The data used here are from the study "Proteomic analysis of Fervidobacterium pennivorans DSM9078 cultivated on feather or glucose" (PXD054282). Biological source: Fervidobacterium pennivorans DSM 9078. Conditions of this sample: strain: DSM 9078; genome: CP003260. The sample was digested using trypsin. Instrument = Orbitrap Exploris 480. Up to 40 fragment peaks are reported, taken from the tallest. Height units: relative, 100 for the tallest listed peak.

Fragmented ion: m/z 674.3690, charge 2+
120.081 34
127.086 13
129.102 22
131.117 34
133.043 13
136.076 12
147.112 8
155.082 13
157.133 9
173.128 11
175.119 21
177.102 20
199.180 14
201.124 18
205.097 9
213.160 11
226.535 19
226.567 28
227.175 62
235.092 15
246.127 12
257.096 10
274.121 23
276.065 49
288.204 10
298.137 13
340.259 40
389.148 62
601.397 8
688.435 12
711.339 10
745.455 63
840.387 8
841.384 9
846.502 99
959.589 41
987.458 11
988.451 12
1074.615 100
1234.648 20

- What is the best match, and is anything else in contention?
  IC(+57.02)DLTGSTLVLR
Match confidence: 99%

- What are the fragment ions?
  133.043 -> imm(C(cam)), 175.119 -> y1, 213.160 -> internal-LV, 246.127 -> a2, 274.121 -> b2, 276.065 -> internal-C(+57.02)D, 288.204 -> y2, 389.148 -> b3, 601.397 -> y5, 688.435 -> y6, 745.455 -> y7, 846.502 -> y8, 959.589 -> y9, 1074.615 -> y10, 1234.648 -> y11

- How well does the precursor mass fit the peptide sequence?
  That is an error of +0.5 ppm, since the calculated m/z is 674.3687.

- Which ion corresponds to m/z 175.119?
  That peak, m/z 175.119, is y1: the last residue (R), charge 1+.